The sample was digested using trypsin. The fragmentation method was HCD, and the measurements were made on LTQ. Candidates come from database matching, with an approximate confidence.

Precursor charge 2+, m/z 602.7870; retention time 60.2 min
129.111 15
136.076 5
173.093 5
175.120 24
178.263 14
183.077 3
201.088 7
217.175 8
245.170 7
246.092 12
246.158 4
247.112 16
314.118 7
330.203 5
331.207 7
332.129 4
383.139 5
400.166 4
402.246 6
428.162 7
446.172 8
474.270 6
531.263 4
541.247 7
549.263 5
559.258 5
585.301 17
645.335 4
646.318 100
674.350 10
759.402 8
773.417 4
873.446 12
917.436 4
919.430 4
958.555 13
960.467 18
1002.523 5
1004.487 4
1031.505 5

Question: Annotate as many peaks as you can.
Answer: a2 at 173.093, y1 at 175.120, b2-H2O at 183.077, b2 at 201.088, int(MN) at 246.092, b3-H2O at 314.118, b3 at 332.129, b4-H2O at 428.162, b4 at 446.172, a5 at 531.263, b5-H2O at 541.247, y5 at 549.263, b5 at 559.258, y6 at 646.318, y7 at 759.402, y8 at 873.446, y9 at 1004.487

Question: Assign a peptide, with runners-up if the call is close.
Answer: EAMNIPSSAQ(deam)R
Est. probability: 95%

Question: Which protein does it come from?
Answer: RNA polymerase sigma-54 factor (RHE_PD00218, Q8KLB3), residues 460 to 470.